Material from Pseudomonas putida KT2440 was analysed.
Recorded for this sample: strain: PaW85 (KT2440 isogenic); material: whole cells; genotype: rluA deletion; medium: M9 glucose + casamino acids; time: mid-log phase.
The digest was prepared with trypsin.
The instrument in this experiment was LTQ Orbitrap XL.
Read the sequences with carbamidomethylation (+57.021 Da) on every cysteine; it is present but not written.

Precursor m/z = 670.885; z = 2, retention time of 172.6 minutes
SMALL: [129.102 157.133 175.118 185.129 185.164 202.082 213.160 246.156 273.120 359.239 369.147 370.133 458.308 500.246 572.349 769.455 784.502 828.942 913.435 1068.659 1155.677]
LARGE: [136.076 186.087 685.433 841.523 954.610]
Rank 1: ANSNLGVLNVLAR (prob. 0.50); ANSNIGVLNVLAR (prob. 0.50)
The I/L forms fit the peaks equally well.
Fragment annotation under the best match:
* 157.13 = int. LA-CO
* 175.12 = y1
* 185.13 = int. LA
* 185.16 = int. VL-CO
* 186.09 = b2
* 202.08 = int. NS
* 213.16 = int. VL
* 246.16 = y2
* 273.12 = b3
* 359.24 = y3
* 369.15 = b4-H2O
* 370.13 = b4-NH3
* 458.31 = y4
* 500.25 = b5
* 572.35 = y5
* 685.43 = y6
* 784.50 = y7
* 841.52 = y8
* 954.61 = y9
* 1068.66 = y10
* 1155.68 = y11